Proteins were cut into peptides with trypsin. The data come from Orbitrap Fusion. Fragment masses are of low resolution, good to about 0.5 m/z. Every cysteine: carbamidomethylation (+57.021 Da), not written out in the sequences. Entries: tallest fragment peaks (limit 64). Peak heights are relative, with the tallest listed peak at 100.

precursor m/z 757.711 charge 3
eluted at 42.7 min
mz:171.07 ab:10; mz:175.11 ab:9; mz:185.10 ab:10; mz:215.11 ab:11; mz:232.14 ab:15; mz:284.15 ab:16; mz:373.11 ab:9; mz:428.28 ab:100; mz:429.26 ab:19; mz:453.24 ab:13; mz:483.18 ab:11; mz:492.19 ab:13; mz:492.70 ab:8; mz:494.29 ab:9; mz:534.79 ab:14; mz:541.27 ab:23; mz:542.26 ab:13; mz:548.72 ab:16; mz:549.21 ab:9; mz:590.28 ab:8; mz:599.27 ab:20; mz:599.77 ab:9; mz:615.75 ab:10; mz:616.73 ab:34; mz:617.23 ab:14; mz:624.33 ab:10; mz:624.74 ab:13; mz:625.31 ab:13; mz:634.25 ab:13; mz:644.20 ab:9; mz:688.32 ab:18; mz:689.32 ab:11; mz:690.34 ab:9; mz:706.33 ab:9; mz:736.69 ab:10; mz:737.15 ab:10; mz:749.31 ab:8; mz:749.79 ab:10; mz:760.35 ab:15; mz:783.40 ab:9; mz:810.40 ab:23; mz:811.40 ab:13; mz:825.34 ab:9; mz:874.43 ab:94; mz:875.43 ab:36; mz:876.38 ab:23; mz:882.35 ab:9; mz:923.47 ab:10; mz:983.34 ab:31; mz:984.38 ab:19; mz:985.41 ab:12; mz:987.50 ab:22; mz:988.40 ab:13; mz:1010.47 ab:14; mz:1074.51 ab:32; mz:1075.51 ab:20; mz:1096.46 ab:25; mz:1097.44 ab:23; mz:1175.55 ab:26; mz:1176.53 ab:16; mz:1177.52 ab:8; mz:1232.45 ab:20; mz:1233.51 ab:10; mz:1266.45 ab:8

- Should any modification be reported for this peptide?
  Yep: oxidation on M6 and oxidation on M16.

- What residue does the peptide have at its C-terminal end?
  Arginine, R.

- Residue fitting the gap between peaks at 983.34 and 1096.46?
  Gap: 113.12 | Match: leucine or isoleucine (L/I) | Residue mass: 113.08

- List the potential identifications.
  SVHEPM(+15.99)QTGITSIDAM(+15.99)IPVGR (very strong)

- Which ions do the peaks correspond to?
  y1: 175.11
y2-NH3 or y4^2: 215.11
y2: 232.14
y4: 428.28
y4 M+1: 429.26
b4: 453.24
b9^2: 492.19
y9^2: 494.29
y5: 541.27
b10^2: 548.72
b11-H2O^2: 590.28
b11^2: 599.27
y6: 688.32
y6 M+1: 689.32
b15-H2O^2: 783.40
b7: 825.34
y8: 874.43
y8 M+1: 875.43
b9: 983.34
b9 M+1: 984.38
y9: 987.50
y9 M+1: 988.40
y10: 1074.51
y10 M+1: 1075.51
b10: 1096.46
y11: 1175.55
y11 M+1: 1176.53

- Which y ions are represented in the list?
  y1, y2, y4, y5, y6, y8, y9, y10 and y11.